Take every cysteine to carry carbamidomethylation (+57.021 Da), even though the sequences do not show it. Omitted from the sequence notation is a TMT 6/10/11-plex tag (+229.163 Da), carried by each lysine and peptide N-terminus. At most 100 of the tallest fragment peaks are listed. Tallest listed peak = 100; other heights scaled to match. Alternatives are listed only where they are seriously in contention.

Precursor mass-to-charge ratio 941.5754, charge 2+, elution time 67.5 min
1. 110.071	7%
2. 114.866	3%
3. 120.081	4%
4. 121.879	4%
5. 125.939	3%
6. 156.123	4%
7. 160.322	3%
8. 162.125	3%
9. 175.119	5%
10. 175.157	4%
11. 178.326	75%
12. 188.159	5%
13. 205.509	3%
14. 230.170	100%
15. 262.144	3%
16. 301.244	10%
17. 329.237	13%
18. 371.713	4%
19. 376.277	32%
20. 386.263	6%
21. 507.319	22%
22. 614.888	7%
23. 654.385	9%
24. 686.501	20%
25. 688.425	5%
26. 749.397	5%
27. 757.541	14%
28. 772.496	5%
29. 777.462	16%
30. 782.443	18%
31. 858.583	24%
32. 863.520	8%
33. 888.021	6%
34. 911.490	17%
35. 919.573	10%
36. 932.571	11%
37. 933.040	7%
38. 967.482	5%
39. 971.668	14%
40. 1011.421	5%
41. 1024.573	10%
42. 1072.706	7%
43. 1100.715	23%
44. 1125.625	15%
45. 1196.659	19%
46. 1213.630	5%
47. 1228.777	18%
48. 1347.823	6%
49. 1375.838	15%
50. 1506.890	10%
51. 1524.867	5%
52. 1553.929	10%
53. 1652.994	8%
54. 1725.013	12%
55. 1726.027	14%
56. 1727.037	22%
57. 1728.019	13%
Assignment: VKATIEQFMK (99%)
PTMs: only the fixed ones | Formula: C78[13C]12H151N16[15N]3O21S | Backbone bonds with an ion: 9 of 9 | Organism: Homo sapiens
Explained peaks: 120.081 [imm(F)], 230.170 [intact tag], 301.244 [a1], 329.237 [b1], 376.277 [y1], 507.319 [y2], 614.888 [b7++], 654.385 [y3], 686.501 [b2], 688.425 [b8++], 757.541 [b3], 777.462 [y9++], 782.443 [y4], 858.583 [b4], 911.490 [y5], 932.571 [p-H2O++], 971.668 [b5], 1024.573 [y6], 1100.715 [b6], 1125.625 [y7], 1196.659 [y8], 1228.777 [b7], 1375.838 [b8], 1506.890 [b9], 1553.929 [y9]

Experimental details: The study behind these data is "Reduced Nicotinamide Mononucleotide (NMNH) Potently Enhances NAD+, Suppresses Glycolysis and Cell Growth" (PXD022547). Taxon: Homo sapiens. The sample: material: cultured cells. Protein digestion was performed with trypsin. Spectra were acquired by HCD fragmentation; the instrument was Orbitrap Fusion Lumos.